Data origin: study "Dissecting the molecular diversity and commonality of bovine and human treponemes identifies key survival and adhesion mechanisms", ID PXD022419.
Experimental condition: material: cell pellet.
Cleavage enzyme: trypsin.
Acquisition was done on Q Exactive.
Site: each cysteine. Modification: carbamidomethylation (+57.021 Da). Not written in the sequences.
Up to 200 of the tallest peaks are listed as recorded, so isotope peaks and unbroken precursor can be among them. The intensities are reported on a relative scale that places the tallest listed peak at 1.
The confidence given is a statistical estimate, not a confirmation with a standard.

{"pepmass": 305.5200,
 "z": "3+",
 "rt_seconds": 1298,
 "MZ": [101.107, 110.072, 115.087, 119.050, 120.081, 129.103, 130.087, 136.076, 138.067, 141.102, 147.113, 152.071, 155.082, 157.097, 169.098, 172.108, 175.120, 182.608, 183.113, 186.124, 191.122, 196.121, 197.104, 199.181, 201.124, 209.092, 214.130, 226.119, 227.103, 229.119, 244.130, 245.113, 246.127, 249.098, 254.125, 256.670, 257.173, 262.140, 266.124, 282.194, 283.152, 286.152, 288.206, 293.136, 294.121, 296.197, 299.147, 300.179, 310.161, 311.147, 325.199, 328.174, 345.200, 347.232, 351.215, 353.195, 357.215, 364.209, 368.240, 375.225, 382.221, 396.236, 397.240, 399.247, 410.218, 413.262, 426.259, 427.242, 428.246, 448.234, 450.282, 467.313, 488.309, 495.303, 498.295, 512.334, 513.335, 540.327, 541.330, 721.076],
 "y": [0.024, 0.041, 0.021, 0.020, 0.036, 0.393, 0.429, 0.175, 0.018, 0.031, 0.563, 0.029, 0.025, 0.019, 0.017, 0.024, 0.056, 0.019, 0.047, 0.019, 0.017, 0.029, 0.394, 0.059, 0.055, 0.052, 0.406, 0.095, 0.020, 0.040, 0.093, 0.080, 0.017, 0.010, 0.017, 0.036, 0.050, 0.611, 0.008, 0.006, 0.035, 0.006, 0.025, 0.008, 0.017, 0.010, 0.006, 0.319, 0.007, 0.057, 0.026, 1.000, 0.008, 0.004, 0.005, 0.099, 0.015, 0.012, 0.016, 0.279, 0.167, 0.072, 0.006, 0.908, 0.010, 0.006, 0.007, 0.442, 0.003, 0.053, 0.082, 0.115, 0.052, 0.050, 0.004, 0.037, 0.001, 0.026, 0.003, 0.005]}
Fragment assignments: 147.11 is y1 +K, 262.14 is y2 +D, 375.23 is y3 +L, 488.31 is y4 +L, 351.22 is y6^2+ +NV, 214.13 is b2 +GR, 328.17 is b3 +N, 427.24 is b4 +V, 540.33 is b5 +L, 129.10 is y1-H2O, 130.09 is y1-NH3, 244.13 is y2-H2O, 245.11 is y2-NH3, 357.22 is y3-H2O, 196.12 is b2-H2O, 197.10 is b2-NH3, 310.16 is b3-H2O, 311.15 is b3-NH3, 410.22 is b4-NH3, 300.18 is a3, 399.25 is a4, 512.33 is a5, 201.12 is int(LD-CO), 229.12 is int(LD), 101.11 is Imm-K, 428.25 is b4 isotope, 513.34 is a5 isotope, 541.33 is b5 isotope
Rank 1: GRNVLLDK (confidence 0.50); alternatively GRNVLIDK (confidence 0.50)
Leucine and isoleucine cannot be told apart here.
Observed mass: 913.538 Da